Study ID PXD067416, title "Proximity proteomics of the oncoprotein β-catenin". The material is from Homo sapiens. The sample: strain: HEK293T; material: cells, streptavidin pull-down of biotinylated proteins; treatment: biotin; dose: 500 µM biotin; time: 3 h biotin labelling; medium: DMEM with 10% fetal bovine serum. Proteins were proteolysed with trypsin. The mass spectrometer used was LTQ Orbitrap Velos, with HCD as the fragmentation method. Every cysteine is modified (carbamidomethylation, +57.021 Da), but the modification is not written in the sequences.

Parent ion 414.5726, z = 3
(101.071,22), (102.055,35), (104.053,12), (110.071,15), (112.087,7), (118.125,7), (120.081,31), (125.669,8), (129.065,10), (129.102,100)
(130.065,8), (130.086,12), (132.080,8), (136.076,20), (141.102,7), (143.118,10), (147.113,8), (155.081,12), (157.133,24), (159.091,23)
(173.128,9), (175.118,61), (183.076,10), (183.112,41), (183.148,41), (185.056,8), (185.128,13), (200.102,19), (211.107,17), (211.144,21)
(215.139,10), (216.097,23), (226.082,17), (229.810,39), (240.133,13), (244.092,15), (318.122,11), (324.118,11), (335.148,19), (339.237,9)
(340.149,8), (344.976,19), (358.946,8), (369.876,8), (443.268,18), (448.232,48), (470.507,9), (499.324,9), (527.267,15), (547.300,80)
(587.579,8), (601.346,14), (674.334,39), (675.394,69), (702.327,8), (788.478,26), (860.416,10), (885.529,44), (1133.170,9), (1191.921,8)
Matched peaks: 547.30 is y4; 675.39 is y5; 175.12 is y1; 448.23 is y3; 885.53 is y7; 102.06 is Imm-E; 788.48 is y6; 335.15 is y2; 443.27 is y7(2+); 211.11 is b2-NH3; 318.12 is y2-NH3; 339.24 is int(PIK); 340.15 is b3-NH3; 112.09 is Imm-R-NH3
Rank 1: LNEPIKVLCR, high, 99%
Modified residues: only the fixed ones
Monoisotopic mass: 1240.6962 Da
Intensity explained: 36%
Cleavages seen: 7 of 9
Source protein: Structural maintenance of chromosomes protein 4 (SMC4, Q9NTJ3)
Residues: 263-272
Species: Homo sapiens